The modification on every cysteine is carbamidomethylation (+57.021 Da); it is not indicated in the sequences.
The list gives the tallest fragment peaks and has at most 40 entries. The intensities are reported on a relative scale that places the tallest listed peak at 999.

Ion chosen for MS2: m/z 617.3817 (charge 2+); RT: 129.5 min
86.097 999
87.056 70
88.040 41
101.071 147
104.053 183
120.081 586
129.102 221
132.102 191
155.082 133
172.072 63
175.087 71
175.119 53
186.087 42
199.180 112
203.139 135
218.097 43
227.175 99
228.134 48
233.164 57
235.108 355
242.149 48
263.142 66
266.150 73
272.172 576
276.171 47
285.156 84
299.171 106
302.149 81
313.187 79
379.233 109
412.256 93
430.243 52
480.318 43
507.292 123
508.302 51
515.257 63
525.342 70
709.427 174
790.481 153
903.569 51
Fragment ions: imm L/I 86.097; imm Q 101.071; y1 132.102; a2 199.180; y2 203.139; b2 227.175; internal PPA 266.150; internal LGQ 299.171; y3-H2O 313.187; internal LPPA 379.233; b4 412.256; internal PPAIQ 507.292; b5 525.342; y7 709.427; b8 790.481; b9 903.569
Match: LLGQLPPAIQAL, firm
Modifications: none
Chemical formula: C58H100N14O15
Intensity explained: 47%
Cleavages seen: 7 of 11
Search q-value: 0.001
From protein: Band 7 domain-containing protein (NEMVEDRAFT_v1g189130, A7SF43)
Precursor neutral mass: 1232.749 Da
Peptide ends: one end was not made by the enzyme
Order taken from the database: G3-Q4, P6-A8

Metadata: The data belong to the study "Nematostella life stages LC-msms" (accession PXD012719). The sample was taken from Nematostella vectensis. Protein cleavage by trypsin. Note that the data were acquired on Q Exactive with HCD fragmentation.